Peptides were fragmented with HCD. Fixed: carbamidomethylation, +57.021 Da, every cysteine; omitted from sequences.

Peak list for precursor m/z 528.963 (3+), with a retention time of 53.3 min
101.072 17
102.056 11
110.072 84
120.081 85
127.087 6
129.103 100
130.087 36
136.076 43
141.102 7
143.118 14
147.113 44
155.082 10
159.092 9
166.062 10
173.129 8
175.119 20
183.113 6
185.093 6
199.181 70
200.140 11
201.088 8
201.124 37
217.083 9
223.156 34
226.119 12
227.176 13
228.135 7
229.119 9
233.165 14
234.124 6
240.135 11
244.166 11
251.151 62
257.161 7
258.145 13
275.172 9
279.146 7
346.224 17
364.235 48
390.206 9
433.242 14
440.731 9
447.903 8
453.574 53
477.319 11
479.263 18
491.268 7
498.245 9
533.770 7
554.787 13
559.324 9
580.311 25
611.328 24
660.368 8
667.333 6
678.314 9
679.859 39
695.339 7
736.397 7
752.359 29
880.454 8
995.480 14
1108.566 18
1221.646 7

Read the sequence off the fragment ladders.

The precursor ion (m/z 528.963, charge 3+) has a neutral mass of 1583.867 Da.

The y ions, taken from the C-terminus, build up from water plus a proton (19.018):
y1 147.113: +128.095 = K
y2 275.172: +128.059 = Q
y4 433.242: +158.070 = a mass that would fit A + S, or G + T
y5 580.311: +147.069 = F
y6 695.339: +115.028 = D
y7 752.359: +57.020 = G
y8 880.454: +128.095 = K
y9 995.480: +115.026 = D
y10 1108.566: +113.086 = L/I
y11 1221.646: +113.080 = L/I
Delta (MH+ - last y): 363.23 = a gap of unknown composition

Here is the b series, read from the N-terminus and starting from a proton (1.007):
b2 227.176: +226.169 = a gap consistent with L/I + L/I
b3 364.235: +137.059 = H
b4 477.319: +113.084 = L/I

Together the steps give {226.169}HLLDKGDF{158.070}QK, with each open stretch written as its mass. Leu and Ile weigh the same, so both are written L.

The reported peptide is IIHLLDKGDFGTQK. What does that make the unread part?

II weighs 226.168, for the gap of 226.169.
GT weighs 158.069, for the gap of 158.070.
Whole peptide: calculated 1583.867 Da, measured 1583.867.

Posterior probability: 0.99
Peak assignments: immonium Q (101.072); immonium H (110.072); immonium F (120.081); y1-H2O (129.103); y1-NH3 (130.087); y1 (147.113); a2 (199.181); internal-LD-CO (201.124); internal-IH-CO (223.156); b2 (227.176); internal-LD (229.119); internal-IH (251.151); y2-H2O (257.161); y2-NH3 (258.145); y2 (275.172); b3-H2O (346.224); b3 (364.235); y4 (433.242); y8++ (440.731); y12+++ (453.574); b4 (477.319); internal-HLLD (479.263); y13+++ (491.268); y9++ (498.245); y10++ (554.787); y5 (580.311); y11++ (611.328); y6-NH3 (678.314); y12++ (679.859); y6 (695.339); y13++ (736.397); y7 (752.359); y8 (880.454); y9 (995.480); y10 (1108.566); y11 (1221.646)